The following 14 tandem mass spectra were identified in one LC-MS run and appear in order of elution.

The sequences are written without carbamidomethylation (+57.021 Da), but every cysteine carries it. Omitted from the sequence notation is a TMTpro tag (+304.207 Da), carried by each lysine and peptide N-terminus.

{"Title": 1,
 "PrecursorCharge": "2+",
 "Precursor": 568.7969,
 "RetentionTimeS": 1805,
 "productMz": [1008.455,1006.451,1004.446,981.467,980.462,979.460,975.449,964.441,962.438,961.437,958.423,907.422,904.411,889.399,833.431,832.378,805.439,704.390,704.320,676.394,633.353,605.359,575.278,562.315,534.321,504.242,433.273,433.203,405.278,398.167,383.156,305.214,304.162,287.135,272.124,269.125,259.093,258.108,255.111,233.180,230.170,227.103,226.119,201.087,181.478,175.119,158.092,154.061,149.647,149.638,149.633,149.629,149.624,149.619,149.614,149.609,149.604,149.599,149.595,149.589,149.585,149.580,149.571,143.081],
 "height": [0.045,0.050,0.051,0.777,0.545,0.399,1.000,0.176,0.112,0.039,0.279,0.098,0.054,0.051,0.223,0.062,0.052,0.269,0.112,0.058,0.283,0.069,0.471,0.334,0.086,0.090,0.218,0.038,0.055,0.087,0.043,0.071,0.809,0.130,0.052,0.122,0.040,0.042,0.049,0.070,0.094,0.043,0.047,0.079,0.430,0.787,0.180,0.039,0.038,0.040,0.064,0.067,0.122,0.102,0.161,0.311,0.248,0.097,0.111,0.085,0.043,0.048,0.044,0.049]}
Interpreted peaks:
304.162,y(2)
175.119,y(1)
575.278,y(5)
562.315,b(2)
633.353,b(3)
704.390,b(4)
833.431,b(5)
433.273,b(1)
158.092,y(1)-17
287.135,y(2)-17
704.320,y(6)
504.242,y(4)
534.321,a(2)
305.214,whole tag
605.359,a(3)
676.394,a(4)
405.278,a(1)
272.124,internal EAA
805.439,a(5)
433.203,y(3)
Leading candidate: QEAAEER
Confidence: high
PTMs: only the fixed ones | Error: -0.1 ppm

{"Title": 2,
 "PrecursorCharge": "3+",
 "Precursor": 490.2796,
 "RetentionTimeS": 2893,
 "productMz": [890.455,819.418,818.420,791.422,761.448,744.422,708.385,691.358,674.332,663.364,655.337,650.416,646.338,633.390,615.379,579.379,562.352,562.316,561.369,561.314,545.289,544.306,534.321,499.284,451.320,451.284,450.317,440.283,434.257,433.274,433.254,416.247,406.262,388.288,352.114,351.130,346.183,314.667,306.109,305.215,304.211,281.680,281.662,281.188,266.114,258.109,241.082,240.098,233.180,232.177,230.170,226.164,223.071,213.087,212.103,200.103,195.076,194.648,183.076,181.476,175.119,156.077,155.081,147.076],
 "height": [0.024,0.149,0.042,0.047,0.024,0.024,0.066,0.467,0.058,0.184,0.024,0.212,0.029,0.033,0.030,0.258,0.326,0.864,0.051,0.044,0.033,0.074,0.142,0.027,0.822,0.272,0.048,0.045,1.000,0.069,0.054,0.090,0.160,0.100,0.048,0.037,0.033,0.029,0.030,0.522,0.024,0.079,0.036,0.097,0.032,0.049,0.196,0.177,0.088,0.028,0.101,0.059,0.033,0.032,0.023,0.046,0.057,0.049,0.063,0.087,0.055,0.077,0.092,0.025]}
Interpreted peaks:
434.257,b(1)
562.316,b(2)
451.320,y(1)
305.215,whole tag
691.358,b(3)
562.352,y(2)-17
579.379,y(2)
650.416,y(3)
663.364,a(3)
240.098,internal QE-18
406.262,a(1)
819.418,b(4)
534.321,a(2)
281.680,y(2)-17^2
544.306,b(2)-18
226.164,y(1)^2
674.332,b(3)-17
561.369,y(2)-18
258.109,internal QE
791.422,a(4)
200.103,internal QA
545.289,b(2)-17
633.390,y(3)-17
761.448,y(4)-17
890.455,b(5)
Leading candidate: EQEQAQK
Confidence: high
PTMs: only the fixed ones | Error: -0.6 ppm

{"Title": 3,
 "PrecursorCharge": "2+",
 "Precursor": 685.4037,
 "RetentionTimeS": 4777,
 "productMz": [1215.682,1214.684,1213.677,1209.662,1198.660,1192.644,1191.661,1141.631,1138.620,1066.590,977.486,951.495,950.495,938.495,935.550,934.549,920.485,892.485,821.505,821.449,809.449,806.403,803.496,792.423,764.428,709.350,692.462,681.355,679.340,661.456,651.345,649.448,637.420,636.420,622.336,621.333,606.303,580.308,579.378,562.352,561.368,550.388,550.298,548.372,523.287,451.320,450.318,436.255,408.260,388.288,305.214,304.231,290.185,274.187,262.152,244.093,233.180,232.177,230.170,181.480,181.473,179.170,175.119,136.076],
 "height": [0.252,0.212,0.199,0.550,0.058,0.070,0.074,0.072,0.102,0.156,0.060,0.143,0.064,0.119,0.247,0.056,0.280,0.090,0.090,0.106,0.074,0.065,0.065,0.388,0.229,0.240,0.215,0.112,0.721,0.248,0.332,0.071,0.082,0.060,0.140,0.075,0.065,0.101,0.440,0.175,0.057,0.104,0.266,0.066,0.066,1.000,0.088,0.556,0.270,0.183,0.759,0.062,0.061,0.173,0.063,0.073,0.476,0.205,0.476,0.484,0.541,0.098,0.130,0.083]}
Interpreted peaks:
451.320,y(1)
305.214,whole tag
436.255,b(1)
408.260,a(1)
661.456,y(3)
709.350,b(4)
681.355,a(4)
580.308,b(3)
523.287,b(2)
806.403,b(5)
934.549,y(6)
Leading candidate: MSGEPIK
Confidence: fairly high
PTMs: only the fixed ones | Error: -0.3 ppm | Source protein: Regulation of nuclear pre-mRNA domain-containing protein 2 (Rprd2, Q6NXI6) | Location: 1116-1122

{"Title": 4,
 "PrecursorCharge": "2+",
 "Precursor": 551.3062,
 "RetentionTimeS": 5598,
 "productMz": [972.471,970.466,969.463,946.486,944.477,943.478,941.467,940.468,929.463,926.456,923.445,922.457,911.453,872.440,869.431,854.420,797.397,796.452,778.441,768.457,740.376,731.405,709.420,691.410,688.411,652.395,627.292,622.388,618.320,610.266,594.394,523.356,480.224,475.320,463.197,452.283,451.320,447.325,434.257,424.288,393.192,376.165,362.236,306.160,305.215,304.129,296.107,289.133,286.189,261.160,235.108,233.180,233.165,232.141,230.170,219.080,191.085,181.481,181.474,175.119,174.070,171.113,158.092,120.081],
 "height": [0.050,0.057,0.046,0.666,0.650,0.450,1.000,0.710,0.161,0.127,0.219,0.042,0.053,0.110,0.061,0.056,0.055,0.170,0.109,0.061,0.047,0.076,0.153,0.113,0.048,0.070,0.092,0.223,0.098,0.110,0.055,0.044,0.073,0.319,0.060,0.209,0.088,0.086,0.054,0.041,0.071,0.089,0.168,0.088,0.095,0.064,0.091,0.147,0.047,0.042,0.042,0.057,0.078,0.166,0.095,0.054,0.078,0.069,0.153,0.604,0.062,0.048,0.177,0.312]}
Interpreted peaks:
175.119,y(1)
475.320,b(2)
120.081,immonium F
622.388,b(3)
158.092,y(1)-17
796.452,b(5)
362.236,b(1)
709.420,b(4)
289.133,y(2)-17
691.410,b(4)-18
610.266,y(5)-17
778.441,b(5)-18
305.215,whole tag
627.292,y(5)
376.165,y(3)-17
306.160,y(2)
447.325,a(2)
480.224,y(4)
393.192,y(3)
768.457,a(5)
463.197,y(4)-17
594.394,a(3)
740.376,y(6)
Leading candidate: GIFSSMR
Confidence: high
PTMs: only the fixed ones | Error: +0.5 ppm | Source protein: APC membrane recruitment protein 2 (Amer2, Q8CCJ4) | Location: 188-194

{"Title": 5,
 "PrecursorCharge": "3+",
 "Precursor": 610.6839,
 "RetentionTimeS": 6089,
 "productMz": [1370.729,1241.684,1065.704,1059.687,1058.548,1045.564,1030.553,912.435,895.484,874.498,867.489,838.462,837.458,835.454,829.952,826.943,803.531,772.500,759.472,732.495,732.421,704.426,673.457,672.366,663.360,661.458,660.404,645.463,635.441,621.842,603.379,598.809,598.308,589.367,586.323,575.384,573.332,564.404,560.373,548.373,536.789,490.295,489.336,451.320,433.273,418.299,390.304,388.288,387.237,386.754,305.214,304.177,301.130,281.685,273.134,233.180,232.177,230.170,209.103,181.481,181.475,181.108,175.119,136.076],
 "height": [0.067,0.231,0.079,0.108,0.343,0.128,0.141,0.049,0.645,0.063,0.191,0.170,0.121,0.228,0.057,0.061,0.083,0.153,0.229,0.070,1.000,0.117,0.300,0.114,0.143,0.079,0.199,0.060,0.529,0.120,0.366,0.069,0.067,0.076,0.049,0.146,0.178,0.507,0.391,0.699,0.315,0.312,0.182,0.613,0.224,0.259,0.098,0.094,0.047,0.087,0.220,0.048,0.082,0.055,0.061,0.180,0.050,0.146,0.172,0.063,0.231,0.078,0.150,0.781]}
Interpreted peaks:
732.421,b(4)
136.076,immonium Y
895.484,b(5)
451.320,y(1)
635.441,y(3)
564.404,y(2)
603.379,b(3)
1058.548,b(6)
490.295,b(2)
433.273,b(1)
305.214,whole tag
867.489,a(5)
209.103,internal HA
772.500,y(4)
575.384,a(3)
1030.553,a(6)
704.426,a(4)
386.754,y(4)^2
301.130,internal YH
181.108,internal HA-28
598.809,b(7)^2+i
598.308,b(7)^2
273.134,internal YH-28
Leading candidate: QGLEYYHALK
Confidence: high
PTMs: only the fixed ones | Error: -1.9 ppm | Source protein: Acylamino-acid-releasing enzyme (Apeh, Q8R146) | Location: 682-691

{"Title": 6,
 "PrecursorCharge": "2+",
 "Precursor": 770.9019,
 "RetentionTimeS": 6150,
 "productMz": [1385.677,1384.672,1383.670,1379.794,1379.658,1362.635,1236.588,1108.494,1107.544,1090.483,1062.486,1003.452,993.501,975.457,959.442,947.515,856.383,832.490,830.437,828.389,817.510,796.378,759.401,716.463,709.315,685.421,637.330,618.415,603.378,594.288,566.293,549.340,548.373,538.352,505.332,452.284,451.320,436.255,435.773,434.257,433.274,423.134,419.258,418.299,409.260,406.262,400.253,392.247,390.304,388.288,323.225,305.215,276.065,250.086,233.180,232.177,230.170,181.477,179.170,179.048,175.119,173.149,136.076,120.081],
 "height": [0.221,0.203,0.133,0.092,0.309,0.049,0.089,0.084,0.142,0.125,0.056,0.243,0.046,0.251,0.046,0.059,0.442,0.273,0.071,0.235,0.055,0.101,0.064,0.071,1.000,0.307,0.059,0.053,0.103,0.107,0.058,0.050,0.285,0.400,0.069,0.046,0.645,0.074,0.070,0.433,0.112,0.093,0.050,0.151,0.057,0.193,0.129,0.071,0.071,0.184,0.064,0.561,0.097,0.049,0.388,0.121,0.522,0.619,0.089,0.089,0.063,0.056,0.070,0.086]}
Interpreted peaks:
709.315,b(3)
451.320,y(1)
305.215,whole tag
856.383,b(4)
434.257,b(1)
538.352,y(2)
685.421,y(3)
832.490,y(4)
975.457,a(5)
1003.452,b(5)
828.389,a(4)
406.262,a(1)
1107.544,y(6)
1090.483,b(6)
594.288,b(2)
276.065,internal CD
423.134,internal CDF
120.081,immonium F
947.515,y(5)
566.293,a(2)
1062.486,a(6)
Leading candidate: ECDFFSK
Confidence: high
PTMs: only the fixed ones | Error: +0.3 ppm | Source protein: Bridge-like lipid transfer protein family member 3B (Bltp3b, A2RSJ4) | Location: 632-638

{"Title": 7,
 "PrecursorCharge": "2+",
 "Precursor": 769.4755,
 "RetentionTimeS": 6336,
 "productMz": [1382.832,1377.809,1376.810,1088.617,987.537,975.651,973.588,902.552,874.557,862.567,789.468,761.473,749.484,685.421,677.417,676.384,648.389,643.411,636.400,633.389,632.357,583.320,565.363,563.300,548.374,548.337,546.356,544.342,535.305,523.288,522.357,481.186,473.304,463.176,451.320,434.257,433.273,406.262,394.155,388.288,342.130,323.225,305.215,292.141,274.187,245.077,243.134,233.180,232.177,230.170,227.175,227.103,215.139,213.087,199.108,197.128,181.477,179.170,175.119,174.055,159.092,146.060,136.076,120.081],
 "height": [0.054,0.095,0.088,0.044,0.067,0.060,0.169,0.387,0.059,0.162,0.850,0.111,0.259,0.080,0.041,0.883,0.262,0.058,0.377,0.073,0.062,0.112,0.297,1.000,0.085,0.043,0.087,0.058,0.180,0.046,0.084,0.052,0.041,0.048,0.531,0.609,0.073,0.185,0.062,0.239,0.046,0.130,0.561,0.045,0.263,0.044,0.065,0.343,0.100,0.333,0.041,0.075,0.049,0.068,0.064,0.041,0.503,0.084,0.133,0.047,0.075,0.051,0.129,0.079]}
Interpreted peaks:
563.300,b(2)
676.384,b(3)
789.468,b(4)
434.257,b(1)
305.215,whole tag
451.320,y(1)
902.552,b(5)
636.400,y(3)
565.363,y(2)
648.389,a(3)
749.484,y(4)
406.262,a(1)
535.305,a(2)
973.588,b(6)
862.567,y(5)
761.473,a(4)
243.134,internal EI
975.651,y(6)
874.557,a(5)
544.342,y(7)-17^2
215.139,internal EI-28
548.337,y(2)-17
227.175,internal IL
Leading candidate: EEILLANK
Confidence: high
PTMs: only the fixed ones | Error: -0.5 ppm | Source protein: Delta-1-pyrroline-5-carboxylate synthase (Aldh18a1, Q9Z110) | Location: 401-408

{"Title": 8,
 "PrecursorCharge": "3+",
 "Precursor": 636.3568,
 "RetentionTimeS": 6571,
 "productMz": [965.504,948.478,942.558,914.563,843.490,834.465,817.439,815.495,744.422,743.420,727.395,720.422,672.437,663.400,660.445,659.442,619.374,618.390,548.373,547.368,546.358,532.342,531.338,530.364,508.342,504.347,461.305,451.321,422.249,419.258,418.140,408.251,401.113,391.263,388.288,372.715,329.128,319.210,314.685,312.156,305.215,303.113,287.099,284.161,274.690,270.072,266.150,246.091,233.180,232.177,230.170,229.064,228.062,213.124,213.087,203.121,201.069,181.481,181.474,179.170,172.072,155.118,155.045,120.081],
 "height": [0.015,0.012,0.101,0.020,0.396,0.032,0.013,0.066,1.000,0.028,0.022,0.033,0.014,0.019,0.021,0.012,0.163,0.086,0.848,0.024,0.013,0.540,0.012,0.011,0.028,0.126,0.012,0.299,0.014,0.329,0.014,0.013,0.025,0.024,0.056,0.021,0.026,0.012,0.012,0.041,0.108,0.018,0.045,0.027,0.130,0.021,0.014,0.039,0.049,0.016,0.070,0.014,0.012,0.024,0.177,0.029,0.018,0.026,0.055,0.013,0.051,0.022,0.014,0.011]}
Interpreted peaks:
744.422,b(4)
548.373,y(2)
532.342,b(2)
843.490,b(5)
419.258,b(1)
451.321,y(1)
213.087,internal PD
274.690,y(2)^2
504.347,a(2)
305.215,whole tag
942.558,b(6)
815.495,a(5)
172.072,internal NG
287.099,internal NGD
312.156,internal PDV
246.091,internal MN
720.422,y(4)
834.465,y(5)
391.263,a(1)
727.395,b(4)-17
914.563,a(6)
663.400,y(3)
303.113,internal MNG
965.504,y(6)
418.140,internal MNGD
817.439,y(5)-17
948.478,y(6)-17
530.364,y(2)-18
Leading candidate: NLPDVVMNGDPK
Confidence: high
PTMs: only the fixed ones | Error: +0.3 ppm | Source protein: Cysteine desulfurase (Nfs1, Q9Z1J3) | Location: 338-349

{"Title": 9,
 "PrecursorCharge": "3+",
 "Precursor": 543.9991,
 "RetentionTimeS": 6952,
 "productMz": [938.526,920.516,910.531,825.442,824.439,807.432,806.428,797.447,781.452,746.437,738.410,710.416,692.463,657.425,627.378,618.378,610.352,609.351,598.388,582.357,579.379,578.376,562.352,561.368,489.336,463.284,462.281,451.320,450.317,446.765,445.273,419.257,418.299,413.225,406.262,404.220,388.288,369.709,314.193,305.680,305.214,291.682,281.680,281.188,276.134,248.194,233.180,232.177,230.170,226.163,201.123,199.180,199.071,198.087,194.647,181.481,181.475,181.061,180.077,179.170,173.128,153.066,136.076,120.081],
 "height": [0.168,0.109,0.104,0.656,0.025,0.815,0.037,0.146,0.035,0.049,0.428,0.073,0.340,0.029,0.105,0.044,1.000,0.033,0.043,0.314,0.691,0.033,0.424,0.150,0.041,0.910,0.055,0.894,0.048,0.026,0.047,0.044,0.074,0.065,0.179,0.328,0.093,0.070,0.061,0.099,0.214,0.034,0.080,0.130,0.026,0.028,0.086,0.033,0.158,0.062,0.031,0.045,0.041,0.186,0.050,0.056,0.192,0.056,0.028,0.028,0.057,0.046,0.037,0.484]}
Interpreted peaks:
610.352,b(3)
463.284,b(2)
451.320,y(1)
807.432,b(5)-18
579.379,y(2)
825.442,b(5)
120.081,immonium F
738.410,b(4)
562.352,y(2)-17
692.463,y(3)
582.357,a(3)
305.214,whole tag
406.262,b(1)
938.526,b(6)
561.368,y(2)-18
797.447,a(5)
920.516,b(6)-18
910.531,a(6)
281.680,y(2)-17^2
710.416,a(4)
226.163,y(1)^2
173.128,internal SL-28
445.273,b(2)-18
201.123,internal SL
276.134,internal FQ
Leading candidate: TGFQSLIQK
Confidence: high
PTMs: only the fixed ones | Error: +0.5 ppm

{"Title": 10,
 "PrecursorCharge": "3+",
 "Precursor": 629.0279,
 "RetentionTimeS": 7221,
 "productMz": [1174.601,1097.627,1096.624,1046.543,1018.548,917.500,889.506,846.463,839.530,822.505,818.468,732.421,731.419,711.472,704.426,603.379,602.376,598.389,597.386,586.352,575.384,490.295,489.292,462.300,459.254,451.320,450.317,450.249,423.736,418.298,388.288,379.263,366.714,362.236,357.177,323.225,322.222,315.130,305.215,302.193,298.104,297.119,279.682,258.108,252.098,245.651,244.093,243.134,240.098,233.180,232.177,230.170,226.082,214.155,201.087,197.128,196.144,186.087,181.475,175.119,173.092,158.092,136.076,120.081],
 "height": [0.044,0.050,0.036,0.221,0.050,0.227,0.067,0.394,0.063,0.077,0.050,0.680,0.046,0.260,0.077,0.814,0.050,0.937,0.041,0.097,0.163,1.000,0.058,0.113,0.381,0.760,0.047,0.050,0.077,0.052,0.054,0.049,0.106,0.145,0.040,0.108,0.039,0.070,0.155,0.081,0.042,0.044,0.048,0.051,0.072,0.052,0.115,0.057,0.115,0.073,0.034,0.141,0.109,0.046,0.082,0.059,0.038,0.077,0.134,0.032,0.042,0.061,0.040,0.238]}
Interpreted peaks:
490.295,b(2)
598.389,y(2)
603.379,b(3)
451.320,y(1)
732.421,b(4)
846.463,b(5)
711.472,y(3)
120.081,immonium F
917.500,b(6)
1046.543,b(7)
575.384,a(3)
305.215,whole tag
362.236,b(1)
244.093,internal EN
240.098,internal EQ-18
462.300,a(2)
226.082,internal EN-18
586.352,b(3)-17
201.087,internal AE
186.087,internal NA
822.505,y(4)-17
704.426,a(4)
315.130,internal ENA
889.506,a(6)
839.530,y(4)
158.092,internal NA-28
243.134,internal LE
258.108,internal EQ
1018.548,a(7)
818.468,a(5)
297.119,internal ENA-18
1174.601,b(8)
173.092,internal AE-28
357.177,internal LEN
Leading candidate: GQLENAEQLFK
Confidence: high
PTMs: only the fixed ones | Error: +0.9 ppm

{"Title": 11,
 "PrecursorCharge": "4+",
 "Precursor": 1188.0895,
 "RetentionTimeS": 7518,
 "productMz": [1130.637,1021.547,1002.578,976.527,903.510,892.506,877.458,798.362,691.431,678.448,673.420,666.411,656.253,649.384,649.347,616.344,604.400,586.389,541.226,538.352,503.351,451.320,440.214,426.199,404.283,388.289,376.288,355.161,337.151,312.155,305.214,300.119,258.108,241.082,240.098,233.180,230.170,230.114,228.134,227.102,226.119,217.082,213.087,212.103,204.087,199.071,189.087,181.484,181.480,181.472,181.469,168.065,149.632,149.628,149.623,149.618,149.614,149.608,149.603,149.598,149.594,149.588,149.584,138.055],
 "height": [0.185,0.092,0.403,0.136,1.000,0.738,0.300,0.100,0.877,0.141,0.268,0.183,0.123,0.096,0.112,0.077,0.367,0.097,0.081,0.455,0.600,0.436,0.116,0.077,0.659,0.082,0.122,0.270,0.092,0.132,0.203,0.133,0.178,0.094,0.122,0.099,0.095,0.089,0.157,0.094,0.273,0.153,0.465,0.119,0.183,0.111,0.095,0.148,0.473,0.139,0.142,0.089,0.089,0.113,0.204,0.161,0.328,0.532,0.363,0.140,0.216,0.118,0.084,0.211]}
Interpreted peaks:
903.510,b(6)
691.431,b(4)
892.506,y(5)
404.283,b(1)
503.351,b(2)
213.087,internal PD
538.352,y(2)
451.320,y(1)
1002.578,b(7)
604.400,b(3)
226.119,internal QP
355.161,internal PQE
673.420,b(4)-18
305.214,whole tag
1130.637,b(8)
666.411,y(3)
258.108,internal QE
228.134,internal VQ
217.082,internal SE
300.119,internal SPD
312.155,internal PDV
656.253,internal PQEGED
240.098,internal QE-18
376.288,a(1)
212.103,internal QT-18
440.214,internal PDVQ
199.071,internal SE-18
586.389,b(3)-18
649.384,y(3)-17
189.087,internal TS
227.102,internal EP
337.151,internal PQE-18
1021.547,y(6)
230.114,internal QT
541.226,internal PQEGE
426.199,internal EAQP
Leading candidate: VVTSPDVQTSEAQPQEGEDGLGSANLVEQLDTEEPEQSK
Confidence: fairly high
PTMs: only the fixed ones | Error: +0.1 ppm | Source protein: Small ribosomal subunit protein mS27 (Mrps27, Q8BK72) | Location: 289-327

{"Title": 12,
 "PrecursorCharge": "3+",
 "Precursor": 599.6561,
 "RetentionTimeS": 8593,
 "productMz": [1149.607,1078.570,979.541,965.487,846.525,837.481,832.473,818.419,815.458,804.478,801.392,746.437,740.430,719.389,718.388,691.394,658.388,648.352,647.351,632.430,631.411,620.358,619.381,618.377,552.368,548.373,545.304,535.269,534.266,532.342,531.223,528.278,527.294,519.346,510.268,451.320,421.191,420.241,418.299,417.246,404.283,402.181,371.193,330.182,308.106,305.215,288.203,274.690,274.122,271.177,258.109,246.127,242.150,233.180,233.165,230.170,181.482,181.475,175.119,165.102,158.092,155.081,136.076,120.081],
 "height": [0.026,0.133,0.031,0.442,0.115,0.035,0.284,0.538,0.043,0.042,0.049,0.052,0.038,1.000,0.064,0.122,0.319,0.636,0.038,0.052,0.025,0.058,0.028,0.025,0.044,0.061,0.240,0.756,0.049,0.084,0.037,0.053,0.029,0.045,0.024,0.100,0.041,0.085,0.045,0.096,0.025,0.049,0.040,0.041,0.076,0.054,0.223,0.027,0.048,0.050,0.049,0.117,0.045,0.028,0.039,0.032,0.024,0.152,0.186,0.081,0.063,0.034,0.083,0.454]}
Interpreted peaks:
719.389,b(4)
535.269,b(2)
648.352,b(3)
818.419,y(6)
120.081,immonium F
965.487,y(7)
658.388,y(5)
832.473,b(5)
545.304,y(4)
288.203,y(2)
175.119,y(1)
1078.570,y(8)
691.394,a(4)
246.127,internal CL-28
417.246,y(3)
420.241,b(1)
308.106,internal FC
158.092,y(1)-17
620.358,a(3)
305.215,whole tag
528.278,y(4)-17
271.177,y(2)-17
402.181,internal CLQ
258.109,internal QE
801.392,y(6)-17
274.122,internal CL
242.150,internal LQ
804.478,a(5)
421.191,internal LFC
371.193,internal LQE
531.223,internal CLQE
979.541,b(6)
527.294,y(4)-18
1149.607,y(9)
Leading candidate: DDLALFCLQELR
Confidence: high
PTMs: only the fixed ones | Error: +0.1 ppm

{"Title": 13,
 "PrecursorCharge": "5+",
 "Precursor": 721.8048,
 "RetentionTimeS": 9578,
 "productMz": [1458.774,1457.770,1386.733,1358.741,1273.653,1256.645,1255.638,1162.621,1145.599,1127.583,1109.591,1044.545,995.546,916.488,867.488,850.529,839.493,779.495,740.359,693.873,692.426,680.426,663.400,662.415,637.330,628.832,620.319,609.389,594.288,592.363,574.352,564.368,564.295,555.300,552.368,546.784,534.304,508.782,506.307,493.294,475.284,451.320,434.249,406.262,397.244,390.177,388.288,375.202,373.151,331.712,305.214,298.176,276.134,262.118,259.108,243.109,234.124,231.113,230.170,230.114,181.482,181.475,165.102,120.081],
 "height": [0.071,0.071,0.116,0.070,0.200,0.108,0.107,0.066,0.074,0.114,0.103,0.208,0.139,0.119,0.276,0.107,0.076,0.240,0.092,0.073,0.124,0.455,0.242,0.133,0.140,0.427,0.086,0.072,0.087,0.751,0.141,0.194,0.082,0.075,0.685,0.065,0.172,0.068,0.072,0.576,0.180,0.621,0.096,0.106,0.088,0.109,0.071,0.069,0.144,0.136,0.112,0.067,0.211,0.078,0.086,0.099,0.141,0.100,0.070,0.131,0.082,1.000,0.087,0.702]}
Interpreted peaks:
592.363,b(3)
120.081,immonium F
552.368,y(2)
451.320,y(1)
493.294,b(2)
680.426,y(3)
867.488,b(5)
663.400,y(3)-17
779.495,y(4)
276.134,internal QF
564.368,a(3)
475.284,b(2)-18
534.304,internal PTVVH
234.124,internal NF-28
574.352,b(3)-18
995.546,b(6)
331.712,y(3)-18^2
662.415,y(3)-18
230.114,internal QT
305.214,whole tag
390.177,internal FQN
850.529,y(5)
406.262,b(1)
1109.591,b(7)
243.109,internal QN
397.244,internal PTVV
262.118,internal NF
839.493,a(5)
375.202,internal VQF
298.176,internal PTV
Leading candidate: TSVQFQNFLPTVVHPGDLQTQLAVQTK
Confidence: fairly high
PTMs: only the fixed ones | Error: -0.9 ppm | Source protein: AP-2 complex subunit alpha-1 (Ap2a1, P17426) | Location: 784-810

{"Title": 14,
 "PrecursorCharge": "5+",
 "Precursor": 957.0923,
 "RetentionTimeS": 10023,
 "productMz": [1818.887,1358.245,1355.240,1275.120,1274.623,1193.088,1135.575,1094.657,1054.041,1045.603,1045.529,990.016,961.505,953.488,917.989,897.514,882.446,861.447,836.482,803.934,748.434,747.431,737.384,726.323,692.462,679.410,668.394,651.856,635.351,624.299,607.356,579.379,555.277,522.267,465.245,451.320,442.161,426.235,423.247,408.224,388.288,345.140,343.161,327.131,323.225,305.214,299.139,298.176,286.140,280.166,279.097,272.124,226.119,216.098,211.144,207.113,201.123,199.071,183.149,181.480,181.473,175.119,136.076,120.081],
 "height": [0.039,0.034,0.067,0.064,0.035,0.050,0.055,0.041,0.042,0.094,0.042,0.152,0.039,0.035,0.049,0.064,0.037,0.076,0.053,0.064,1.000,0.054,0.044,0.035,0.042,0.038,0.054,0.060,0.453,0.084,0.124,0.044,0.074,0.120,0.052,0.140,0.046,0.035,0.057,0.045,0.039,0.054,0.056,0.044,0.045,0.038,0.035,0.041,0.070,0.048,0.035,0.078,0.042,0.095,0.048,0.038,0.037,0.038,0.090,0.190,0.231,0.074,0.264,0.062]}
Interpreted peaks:
748.434,b(4)
635.351,b(3)
136.076,immonium Y
990.016,y(14)^2
451.320,y(1)
607.356,a(3)
522.267,b(2)
216.098,internal SQ
1045.603,b(7)
183.149,internal LP-28
272.124,internal GDV
861.447,y(11)^2
555.277,internal PISQE
286.140,internal LGD
1275.120,y(18)^2+i
803.934,y(10)^2
343.161,internal GDVA
1135.575,y(16)^2
345.140,internal SQE
465.245,b(1)
1193.088,y(17)^2
917.989,y(12)^2
280.166,internal PIS-18
211.144,internal LP
442.161,internal YYD
579.379,y(2)
327.131,internal SQE-18
1054.041,y(15)^2
1045.529,y(15)-17^2
692.462,y(3)
298.176,internal PIS
961.505,y(13)^2
305.214,whole tag
201.123,internal IS
426.235,internal PISQ
279.097,internal YD
953.488,parent-18^5
1274.623,y(18)^2
Leading candidate: CGILPISQESLILGDVAYYDYQGSLDEEEERIELQK
Confidence: fairly high
PTMs: only the fixed ones | Error: -0.8 ppm | Source protein: Gamma-adducin (Add3, Q9QYB5) | Location: 245-280

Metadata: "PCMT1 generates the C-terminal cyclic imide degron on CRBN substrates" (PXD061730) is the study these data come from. Species in the dataset: Homo sapiens and Mus musculus. Sample details: run type: fraction series; material: hippocampus; tmt channels: wild type and Crbn knockout mice (4 each); fraction: 7. Proteolysis: trypsin. Mass spectrometer Orbitrap Eclipse, fragmentation HCD.